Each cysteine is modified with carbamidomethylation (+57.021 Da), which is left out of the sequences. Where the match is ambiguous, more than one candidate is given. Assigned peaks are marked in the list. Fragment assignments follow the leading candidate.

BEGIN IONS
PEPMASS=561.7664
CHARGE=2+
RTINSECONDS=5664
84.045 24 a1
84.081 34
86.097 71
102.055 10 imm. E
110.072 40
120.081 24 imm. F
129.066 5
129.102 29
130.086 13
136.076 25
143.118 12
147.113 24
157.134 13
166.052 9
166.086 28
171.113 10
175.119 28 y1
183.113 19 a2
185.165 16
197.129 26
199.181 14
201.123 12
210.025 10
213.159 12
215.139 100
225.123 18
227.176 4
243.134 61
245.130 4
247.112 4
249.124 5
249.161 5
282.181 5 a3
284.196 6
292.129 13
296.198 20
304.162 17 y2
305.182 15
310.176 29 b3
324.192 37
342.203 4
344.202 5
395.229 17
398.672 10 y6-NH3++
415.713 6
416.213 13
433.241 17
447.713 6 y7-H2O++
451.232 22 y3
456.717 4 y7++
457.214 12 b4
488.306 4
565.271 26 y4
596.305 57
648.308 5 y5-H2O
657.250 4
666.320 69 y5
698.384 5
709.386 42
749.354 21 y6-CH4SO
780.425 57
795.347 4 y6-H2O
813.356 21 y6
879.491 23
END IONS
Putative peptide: [Gln->pyro-Glu]-QVVM[Oxidation]TNFER
Probability: 99%
Other contenders: none
Mods: cyclisation to pyroglutamate on the N-terminus and oxidation on M4 | Chemical formula: C48H75N13O16S | Precursor error: +0.6 ppm | Backbone bonds with an ion: 7 of 8 | Measured neutral mass: 1121.518 Da
Probable second peptide in the scan: ELVALYQSAK/2 at m/z 561.31, with 147.113 -> y1, 243.134 -> b2, 305.182 -> y3, 342.203 -> b3, 433.241 -> y4, 596.305 -> y5, 709.386 -> y6, 780.425 -> y7, 879.491 -> y8

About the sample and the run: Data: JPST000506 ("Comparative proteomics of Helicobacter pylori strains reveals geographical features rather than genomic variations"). Conditions of this sample: organism: Helicobacter pylori. Cleaved with trypsin.